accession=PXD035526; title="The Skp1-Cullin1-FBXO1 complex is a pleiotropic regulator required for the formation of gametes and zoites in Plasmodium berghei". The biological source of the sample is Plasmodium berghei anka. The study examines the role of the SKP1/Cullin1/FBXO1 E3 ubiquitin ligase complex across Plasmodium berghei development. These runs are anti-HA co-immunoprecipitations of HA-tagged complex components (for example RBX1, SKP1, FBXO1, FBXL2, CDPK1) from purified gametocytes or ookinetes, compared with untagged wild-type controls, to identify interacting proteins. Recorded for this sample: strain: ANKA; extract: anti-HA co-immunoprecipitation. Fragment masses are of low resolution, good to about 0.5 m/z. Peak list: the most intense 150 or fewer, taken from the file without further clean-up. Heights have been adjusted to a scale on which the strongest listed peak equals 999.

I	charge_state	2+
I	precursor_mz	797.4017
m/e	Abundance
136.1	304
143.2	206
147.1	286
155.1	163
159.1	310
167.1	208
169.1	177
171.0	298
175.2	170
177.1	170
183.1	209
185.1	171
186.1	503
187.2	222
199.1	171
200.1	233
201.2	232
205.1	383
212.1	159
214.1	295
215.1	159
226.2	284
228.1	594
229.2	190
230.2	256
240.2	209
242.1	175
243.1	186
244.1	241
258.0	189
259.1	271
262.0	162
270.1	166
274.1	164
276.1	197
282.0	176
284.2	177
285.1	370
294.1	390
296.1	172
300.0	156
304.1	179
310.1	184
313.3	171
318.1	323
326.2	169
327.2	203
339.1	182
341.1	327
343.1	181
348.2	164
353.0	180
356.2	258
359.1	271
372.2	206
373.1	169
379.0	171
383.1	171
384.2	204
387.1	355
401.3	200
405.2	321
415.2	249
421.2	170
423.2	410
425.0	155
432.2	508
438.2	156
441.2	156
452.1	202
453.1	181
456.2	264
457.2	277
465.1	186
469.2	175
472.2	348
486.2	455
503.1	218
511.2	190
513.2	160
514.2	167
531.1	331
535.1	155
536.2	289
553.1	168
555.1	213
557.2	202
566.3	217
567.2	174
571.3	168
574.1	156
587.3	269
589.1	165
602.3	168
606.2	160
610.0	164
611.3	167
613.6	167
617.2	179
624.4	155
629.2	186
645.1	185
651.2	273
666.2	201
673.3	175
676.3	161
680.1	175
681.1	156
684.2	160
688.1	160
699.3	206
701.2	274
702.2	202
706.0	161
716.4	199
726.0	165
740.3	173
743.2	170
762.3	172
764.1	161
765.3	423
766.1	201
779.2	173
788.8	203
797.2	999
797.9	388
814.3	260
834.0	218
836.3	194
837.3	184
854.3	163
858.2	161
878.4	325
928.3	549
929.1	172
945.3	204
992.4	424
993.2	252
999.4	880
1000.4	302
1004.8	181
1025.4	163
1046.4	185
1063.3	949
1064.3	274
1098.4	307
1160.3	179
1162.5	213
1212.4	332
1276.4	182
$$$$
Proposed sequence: FGLNVANLNDIEM[+15.9949]K
Est. probability: 0.99
Formula: C69H112N18O23S
Share of listed intensity explained: 22%
Cleavages seen: 12 of 13
Order taken from the database: F1-G2
Peak identities:
ion	m/z
y1	147.1
a2	177.1
b2	205.1
y2-H2O	276.1
y2	294.1
b3-H2O	300.0
b3	318.1
b4-NH3	415.2
y3	423.2
b4	432.2
b5-H2O	513.2
b5-NH3	514.2
b5	531.1
y4	536.2
b6	602.3
y5	651.2
b7-NH3	699.3
y6	765.3
y6+i	766.1
y7	878.4
y8	992.4
y8+i	993.2
y9-NH3	1046.4
y9	1063.3
y9+i	1064.3
y10	1162.5